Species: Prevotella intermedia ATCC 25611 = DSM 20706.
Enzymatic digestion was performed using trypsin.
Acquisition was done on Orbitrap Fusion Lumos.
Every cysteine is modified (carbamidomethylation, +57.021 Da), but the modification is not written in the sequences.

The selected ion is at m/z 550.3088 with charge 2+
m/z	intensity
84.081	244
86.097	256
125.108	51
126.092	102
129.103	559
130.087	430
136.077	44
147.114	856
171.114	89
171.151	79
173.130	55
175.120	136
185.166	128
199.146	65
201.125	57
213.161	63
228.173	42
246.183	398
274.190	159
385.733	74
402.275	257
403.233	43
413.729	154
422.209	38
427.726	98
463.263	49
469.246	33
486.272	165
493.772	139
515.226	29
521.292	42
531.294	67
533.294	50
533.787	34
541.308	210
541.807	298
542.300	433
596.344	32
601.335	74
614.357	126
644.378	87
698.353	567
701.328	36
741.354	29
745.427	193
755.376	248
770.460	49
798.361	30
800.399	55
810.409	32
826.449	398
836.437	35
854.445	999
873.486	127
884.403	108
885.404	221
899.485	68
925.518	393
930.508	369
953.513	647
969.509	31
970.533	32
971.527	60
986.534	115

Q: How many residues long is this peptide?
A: 10 residues.

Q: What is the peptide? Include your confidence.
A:
- LSERPDGVVK (prob. 99%)

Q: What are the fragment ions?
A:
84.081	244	immonium K-NH3
86.097	256	immonium L/I
125.108	51	unassigned
126.092	102	unassigned
129.103	559	y1-H2O
130.087	430	y1-NH3
136.077	44	unassigned
147.114	856	y1
171.114	89	unassigned
171.151	79	internal VV-CO
173.130	55	a2
175.120	136	unassigned
185.166	128	unassigned
199.146	65	internal VV
201.125	57	b2
213.161	63	unassigned
228.173	42	y2-H2O
246.183	398	y2
274.190	159	unassigned
385.733	74	y7++
402.275	257	y4
403.233	43	unassigned
413.729	154	unassigned
422.209	38	unassigned
427.726	98	b8++
463.263	49	unassigned
469.246	33	b4-NH3
486.272	165	b4
493.772	139	y9++
515.226	29	unassigned
521.292	42	unassigned
531.294	67	unassigned
533.294	50	unassigned
533.787	34	unassigned
541.308	210	prec-H2O++
541.807	298	unassigned
542.300	433	unassigned
596.344	32	y6-H2O
601.335	74	unassigned
614.357	126	y6
644.378	87	unassigned
698.353	567	b6
701.328	36	unassigned
741.354	29	unassigned
745.427	193	unassigned
755.376	248	b7
770.460	49	y7
798.361	30	unassigned
800.399	55	unassigned
810.409	32	unassigned
826.449	398	a8
836.437	35	b8-H2O
854.445	999	b8
873.486	127	unassigned
884.403	108	unassigned
885.404	221	unassigned
899.485	68	unassigned
925.518	393	a9
930.508	369	unassigned
953.513	647	b9
969.509	31	y9-NH3
970.533	32	unassigned
971.527	60	unassigned
986.534	115	y9

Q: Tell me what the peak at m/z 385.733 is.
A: The peak at m/z 385.733 comes from y7++, that is, the last 7 residues (RPDGVVK), charge 2+.

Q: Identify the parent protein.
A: Uncharacterized protein (CTM46_07725, A0A2D3LL98), residues 24 to 33; number of other genes with the same peptide: 7.

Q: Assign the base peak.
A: The m/z 854.445 peak is b8, meaning the first 8 residues (LSERPDGV), charge 1+.